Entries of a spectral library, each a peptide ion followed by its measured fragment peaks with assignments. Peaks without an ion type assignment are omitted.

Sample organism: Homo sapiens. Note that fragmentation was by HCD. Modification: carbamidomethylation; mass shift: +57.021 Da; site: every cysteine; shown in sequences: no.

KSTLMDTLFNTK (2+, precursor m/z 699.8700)
120.08  303 <imm F>, 129.10  999 <y1-18>, 130.09  207 <y1-17>, 147.11  244 <y1>,
187.15  367 <int TL-28>, 198.12  177 <b2-18>, 199.11  84 <b2-17>, 215.14  211 <int TL>,
216.14  84 <b2>, 248.16  304 <y2>, 345.18  91 <y3-17>, 362.20  365 <y3>,
492.25  90 <y4-17>, 509.27  322 <y4>, 622.36  103 <y5>, 690.87  191 <parent-18^2+>,
723.40  296 <y6>, 838.44  312 <y7>, 872.44  87 <b8-18>, 890.46  105 <b8>,
969.47  494 <y8>, 1037.53  90 <b9>, 1082.55  205 <y9>, 1183.59  337 <y10>,
1270.63  449 <y11>
Estimated confidence: 0.99

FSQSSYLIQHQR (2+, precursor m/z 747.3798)
110.07  141 <imm H>, 120.08  485 <imm F>, 136.08  95 <imm Y>, 175.12  397 <y1>,
216.10  110 <int SQ>, 235.11  127 <b2>, 303.18  370 <y2>, 345.15  161 <b3-18>,
440.23  685 <y3>, 568.29  937 <y4>, 621.32  144 <y10-18^2+>, 673.85  147 <y11^2+>,
681.39  936 <y5>, 794.46  547 <y6>, 957.52  466 <y7>, 1044.56  759 <y8>,
1131.59  999 <y9>, 1259.66  126 <y10>
Estimated confidence: 0.99